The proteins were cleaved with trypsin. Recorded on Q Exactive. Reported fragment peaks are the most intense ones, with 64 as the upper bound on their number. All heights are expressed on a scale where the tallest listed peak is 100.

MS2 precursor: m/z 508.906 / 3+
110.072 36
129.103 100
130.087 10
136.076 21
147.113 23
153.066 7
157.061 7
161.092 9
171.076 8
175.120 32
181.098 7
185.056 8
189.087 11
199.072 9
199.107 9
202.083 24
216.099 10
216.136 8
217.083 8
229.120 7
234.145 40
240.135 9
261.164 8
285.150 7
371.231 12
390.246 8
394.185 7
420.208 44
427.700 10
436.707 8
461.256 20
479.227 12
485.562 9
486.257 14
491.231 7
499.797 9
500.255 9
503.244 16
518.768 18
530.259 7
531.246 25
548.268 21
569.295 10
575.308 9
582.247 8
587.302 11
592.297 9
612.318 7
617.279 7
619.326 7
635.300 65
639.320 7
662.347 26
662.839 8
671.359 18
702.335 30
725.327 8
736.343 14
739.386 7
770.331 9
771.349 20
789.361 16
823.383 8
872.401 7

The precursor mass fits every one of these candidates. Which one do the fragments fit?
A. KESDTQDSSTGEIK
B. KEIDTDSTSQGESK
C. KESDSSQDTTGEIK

B, namely KEIDTDSTSQGESK.

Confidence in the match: 0.99
Fragment ions: 147.113 -> y1, 234.145 -> y2, 420.208 -> y4, 548.268 -> y5, 635.300 -> y6, 736.343 -> y7, 823.383 -> y8, 371.231 -> b3, 486.257 -> b4, 587.302 -> b5, 702.335 -> b6, 789.361 -> b7, 129.103 -> y1-18, 130.087 -> y1-17, 216.136 -> y2-18, 530.259 -> y5-18, 531.246 -> y5-17, 617.279 -> y6-18, 240.135 -> b2-18, 569.295 -> b5-18, 285.150 -> b5-18(2+), 771.349 -> b7-18, 872.401 -> b8-18, 436.707 -> b8-18(2+), 161.092 -> int(ST-28), 171.076 -> int(ST-18), 189.087 -> int(ST), 199.072 -> int(DT-18), 216.099 -> int(SQ), 217.083 -> int(DT), 229.120 -> int(ID)